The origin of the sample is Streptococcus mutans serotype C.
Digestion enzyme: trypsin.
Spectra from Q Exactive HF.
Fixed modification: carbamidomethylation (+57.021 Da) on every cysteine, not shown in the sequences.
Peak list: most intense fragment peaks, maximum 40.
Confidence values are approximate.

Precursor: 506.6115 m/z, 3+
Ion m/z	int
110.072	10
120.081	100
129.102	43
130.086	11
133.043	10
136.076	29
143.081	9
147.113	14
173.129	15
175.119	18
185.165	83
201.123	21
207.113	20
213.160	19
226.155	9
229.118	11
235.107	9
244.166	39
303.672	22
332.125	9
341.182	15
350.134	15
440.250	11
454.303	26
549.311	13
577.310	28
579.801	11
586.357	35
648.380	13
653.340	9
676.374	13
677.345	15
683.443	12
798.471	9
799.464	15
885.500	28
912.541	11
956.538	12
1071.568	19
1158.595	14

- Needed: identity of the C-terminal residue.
  K, lysine.

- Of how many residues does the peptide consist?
  Number of residues: 14.

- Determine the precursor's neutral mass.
  By the relation M = (m/z − 1.00728) × 3, M is 1516.813 Da.

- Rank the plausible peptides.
  LVFSDASDTKPLPK
Probability: 99%

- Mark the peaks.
  y1 = 147.11, y2 = 244.17, y4 = 454.30, y6 = 683.44, y7 = 798.47, y8 = 885.50, y9 = 956.54, y10 = 1071.57, y11 = 1158.60, y11^2+ = 579.80, y12^2+ = 653.34, b2 = 213.16, y1-H2O = 129.10, y1-NH3 = 130.09, y2-H2O = 226.16, a2 = 185.17, int. FS-CO = 207.11, int. FS = 235.11, int. FSD-H2O = 332.13, int. FSD = 350.13, imm. F = 120.08

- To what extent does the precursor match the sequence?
  The calculated m/z is 506.6118, so the error is -0.7 ppm.

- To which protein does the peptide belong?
  Serine/threonine-protein kinase StkP (pknB, A0AAX1K050), residues 283 to 296.

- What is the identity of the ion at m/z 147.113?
  m/z 147.113 represents y1, namely the last residue (K), charge 1+.